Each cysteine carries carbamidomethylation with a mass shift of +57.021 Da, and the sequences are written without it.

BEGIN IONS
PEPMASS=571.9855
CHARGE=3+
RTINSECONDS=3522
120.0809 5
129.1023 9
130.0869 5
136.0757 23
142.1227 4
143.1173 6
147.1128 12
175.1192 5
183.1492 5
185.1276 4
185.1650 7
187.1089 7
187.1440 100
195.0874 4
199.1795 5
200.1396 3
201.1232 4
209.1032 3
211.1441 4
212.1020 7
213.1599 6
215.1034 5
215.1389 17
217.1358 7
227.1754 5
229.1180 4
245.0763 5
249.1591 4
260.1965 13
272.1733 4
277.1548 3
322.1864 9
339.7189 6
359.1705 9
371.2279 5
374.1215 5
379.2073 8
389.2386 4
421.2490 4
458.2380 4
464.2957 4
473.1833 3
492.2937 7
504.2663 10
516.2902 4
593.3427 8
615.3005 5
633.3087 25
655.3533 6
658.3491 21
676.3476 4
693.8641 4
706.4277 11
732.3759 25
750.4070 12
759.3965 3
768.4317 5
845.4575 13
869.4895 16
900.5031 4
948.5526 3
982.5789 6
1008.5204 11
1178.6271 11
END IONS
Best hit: TILAHGIYLVEDELK, 99%
Mods: none
Precursor mass error: -0.1 ppm
Share of listed intensity explained: 77%
Cleavages seen: 13 of 14
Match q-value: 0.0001
Protein: Guanine deaminase (PSYICH_LOCUS10509, A0A9P0GC71)
Precursor neutral mass: 1712.935 Da
Identified fragments: 187.1440 is a2 | 732.3759 is y6 | 633.3087 is y5 | 136.0757 is imm. Y | 658.3491 is y11++ | 215.1389 is b2 | 869.4895 is b8 | 260.1965 is y2 | 845.4575 is y7 | 750.4070 is y13++ | 147.1128 is y1 | 1008.5204 is y8 | 1178.6271 is y10 | 706.4277 is b7 | 504.2663 is y4 | 129.1023 is y1-H2O | 322.1864 is internal LAH | 379.2073 is internal LAHG | 593.3427 is b6 | 185.1650 is internal LV-CO | 213.1599 is internal LV | 982.5789 is b9 | 371.2279 is y3-H2O | 245.0763 is internal ED | 130.0869 is y1-NH3 | 199.1795 is internal IL-CO | 227.1754 is internal IL | 374.1215 is internal EDE | 615.3005 is y5-H2O | 201.1232 is internal VE-CO | 389.2386 is y3 | 249.1591 is internal IY-CO | 195.0874 is internal HG | 229.1180 is internal VE | 185.1276 is internal LA | 693.8641 is y12++ | 277.1548 is internal IY | 209.1032 is internal AH

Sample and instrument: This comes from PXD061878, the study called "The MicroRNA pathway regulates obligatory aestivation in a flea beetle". Species of origin: Psylliodes chrysocephalus. Sample details: material: whole body, adult females (pool of 4). Peptides were produced with trypsin as the protease. How were the spectra acquired? On Q Exactive, using HCD.